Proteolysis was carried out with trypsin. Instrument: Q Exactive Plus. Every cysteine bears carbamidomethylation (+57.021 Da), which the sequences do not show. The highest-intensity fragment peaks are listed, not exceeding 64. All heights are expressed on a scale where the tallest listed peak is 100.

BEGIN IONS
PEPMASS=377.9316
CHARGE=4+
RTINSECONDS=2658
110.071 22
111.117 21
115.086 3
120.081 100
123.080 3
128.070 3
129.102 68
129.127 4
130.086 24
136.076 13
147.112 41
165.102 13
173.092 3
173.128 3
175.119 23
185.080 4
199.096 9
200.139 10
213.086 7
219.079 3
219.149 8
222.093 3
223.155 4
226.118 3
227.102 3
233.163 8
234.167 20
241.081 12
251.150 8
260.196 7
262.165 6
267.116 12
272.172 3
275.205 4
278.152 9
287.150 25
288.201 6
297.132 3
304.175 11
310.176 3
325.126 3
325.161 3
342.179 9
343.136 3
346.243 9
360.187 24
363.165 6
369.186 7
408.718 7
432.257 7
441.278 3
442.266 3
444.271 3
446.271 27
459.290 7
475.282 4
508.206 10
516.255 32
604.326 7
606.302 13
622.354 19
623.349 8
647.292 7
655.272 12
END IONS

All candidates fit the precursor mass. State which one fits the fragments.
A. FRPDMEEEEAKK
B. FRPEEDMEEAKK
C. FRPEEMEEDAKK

A, peptide FRPDMEEEEAKK. Matched b and y ions per candidate: 8 for A, 6 for B and 5 for C.

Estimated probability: 0.99
Labelled peaks:
immonium F: 120.081
y1-H2O: 129.102
y1: 147.112
b4: 516.255
b2-NH3: 287.150
y1-NH3: 130.086
b2: 304.175
y3: 346.243
int(RPD): 369.186
b5: 647.292
y5: 604.326
y4: 475.282
y2: 275.205